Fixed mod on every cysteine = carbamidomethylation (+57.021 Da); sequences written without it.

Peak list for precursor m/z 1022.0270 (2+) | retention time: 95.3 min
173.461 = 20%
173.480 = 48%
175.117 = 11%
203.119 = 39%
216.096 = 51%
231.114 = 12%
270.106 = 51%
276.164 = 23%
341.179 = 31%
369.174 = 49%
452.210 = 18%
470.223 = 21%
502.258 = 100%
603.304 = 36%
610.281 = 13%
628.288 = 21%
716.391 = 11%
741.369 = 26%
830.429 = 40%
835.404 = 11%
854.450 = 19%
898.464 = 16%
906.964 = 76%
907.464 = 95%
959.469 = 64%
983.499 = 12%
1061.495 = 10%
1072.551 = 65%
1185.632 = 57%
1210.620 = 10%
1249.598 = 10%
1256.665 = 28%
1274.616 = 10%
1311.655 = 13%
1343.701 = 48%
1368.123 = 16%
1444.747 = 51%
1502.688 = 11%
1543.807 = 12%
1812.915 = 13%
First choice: MVPGDVTSALLENLTPETR
Confidence: very high
Competing matches: none
Modified residues: none
Calculated monoisotopic mass: 2042.0354 Da
Precursor error: +2.0 ppm
Matched intensity: 71%
Cleavages seen: 14 of 18
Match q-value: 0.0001
Precursor neutral mass: 2042.039 Da
Marked peaks: 175.117 y1; 203.119 a2; 231.114 b2; 270.106 internal PGD; 276.164 y2; 369.174 internal VPGD; 470.223 internal PGDVT; 502.258 y4; 603.304 y5; 716.391 y6; 830.429 y7; 906.964 y17^2; 907.464 y17^2 13C; 959.469 y8; 1072.551 y9; 1185.632 y10; 1256.665 y11; 1343.701 y12; 1444.747 y13; 1543.807 y14; 1812.915 y17

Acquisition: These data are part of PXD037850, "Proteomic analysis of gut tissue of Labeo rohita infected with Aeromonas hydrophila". Species of origin: Labeo rohita. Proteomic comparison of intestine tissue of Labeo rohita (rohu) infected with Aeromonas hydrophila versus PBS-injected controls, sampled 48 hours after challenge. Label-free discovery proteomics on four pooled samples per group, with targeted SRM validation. The proteins underwent trypsin digestion. MS/MS on Orbitrap Fusion, fragmentation by HCD.